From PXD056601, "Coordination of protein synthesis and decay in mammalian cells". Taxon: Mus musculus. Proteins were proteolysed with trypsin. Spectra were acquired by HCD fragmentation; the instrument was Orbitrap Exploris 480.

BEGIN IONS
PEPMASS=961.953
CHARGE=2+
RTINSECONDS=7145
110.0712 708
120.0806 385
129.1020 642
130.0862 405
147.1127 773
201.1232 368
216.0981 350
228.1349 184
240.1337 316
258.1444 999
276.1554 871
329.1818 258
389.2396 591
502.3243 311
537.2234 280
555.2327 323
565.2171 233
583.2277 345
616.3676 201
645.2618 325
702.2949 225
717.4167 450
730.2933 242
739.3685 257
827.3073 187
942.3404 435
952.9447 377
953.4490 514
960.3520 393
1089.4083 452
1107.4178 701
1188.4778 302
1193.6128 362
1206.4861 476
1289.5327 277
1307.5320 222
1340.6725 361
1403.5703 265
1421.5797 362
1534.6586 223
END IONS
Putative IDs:
  EVGC[+57.0215]HFDDFVTNLIEK | confident
Formula: C85H127N21O28S
Calculated monoisotopic mass: 1921.8880 Da
Bond coverage: 11 of 15
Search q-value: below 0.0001
Protein's organism: Mus musculus
Matched peaks: a3+ (258.14); y2+ (276.16); y1+ (147.11); Imm-H (110.07); b9+ (1107.42); y1-H2O+ (129.10); y3+ (389.24); p-H2O++ isotope (953.45); b10+ (1206.49); b9-H2O+ (1089.41); y6+ (717.42); b8-H2O+ (942.34); y1-NH3+ (130.09); b8+ (960.35); Imm-F (120.08); p-H2O++ (952.94); a2+ (201.12); y10+ (1193.61); b12+ (1421.58); y11+ (1340.67); internal-TN (216.10); b5+ (583.23); b11-H2O++ (645.26); a5+ (555.23); y4+ (502.32); b10-H2O+ (1188.48); b11-H2O+ (1289.53); b12-H2O+ (1403.57); internal-TNL (329.18); y12++ (739.37); b6+ (730.29); b5-H2O+ (565.22); b13+ (1534.66); b11+ (1307.53); y5+ (616.37); b7-H2O+ (827.31); internal-NL (228.13)